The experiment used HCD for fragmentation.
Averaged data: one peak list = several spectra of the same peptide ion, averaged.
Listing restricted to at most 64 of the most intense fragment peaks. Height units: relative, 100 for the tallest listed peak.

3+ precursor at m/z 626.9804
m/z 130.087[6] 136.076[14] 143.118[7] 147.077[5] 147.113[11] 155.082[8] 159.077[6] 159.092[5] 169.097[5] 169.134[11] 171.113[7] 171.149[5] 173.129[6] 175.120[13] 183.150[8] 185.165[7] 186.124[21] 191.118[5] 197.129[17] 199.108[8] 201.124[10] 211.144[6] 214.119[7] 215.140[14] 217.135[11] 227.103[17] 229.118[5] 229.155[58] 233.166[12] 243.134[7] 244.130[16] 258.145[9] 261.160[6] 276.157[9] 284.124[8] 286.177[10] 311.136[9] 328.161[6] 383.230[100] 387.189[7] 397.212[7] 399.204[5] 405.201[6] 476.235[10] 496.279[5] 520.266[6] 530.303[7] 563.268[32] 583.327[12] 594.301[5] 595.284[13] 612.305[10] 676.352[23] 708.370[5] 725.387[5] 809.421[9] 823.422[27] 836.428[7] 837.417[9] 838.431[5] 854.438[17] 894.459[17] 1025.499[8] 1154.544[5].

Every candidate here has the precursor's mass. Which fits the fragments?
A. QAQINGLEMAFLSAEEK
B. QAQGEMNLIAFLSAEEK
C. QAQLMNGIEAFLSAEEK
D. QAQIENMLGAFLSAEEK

A (QAQINGLEMAFLSAEEK). Matches among the b and y ions: 14 for A, 9 for B, 9 for C and 9 for D.

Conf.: 99%
Fragment annotation: [(130.087, "y1-NH3"), (147.113, "y1"), (258.145, "y2-H2O"), (276.157, "y2"), (311.136, "b3-NH3"), (328.161, "b3"), (387.189, "y3-H2O"), (405.201, "y3"), (476.235, "y4"), (563.268, "y5"), (594.301, "b6-H2O"), (595.284, "b6-NH3"), (612.305, "b6"), (676.352, "y6"), (708.370, "b7-NH3"), (725.387, "b7"), (823.422, "y7"), (836.428, "b8-H2O"), (837.417, "b8-NH3"), (838.431, "b8-NH3 isotope"), (854.438, "b8"), (894.459, "y8"), (1025.499, "y9"), (1154.544, "y10")]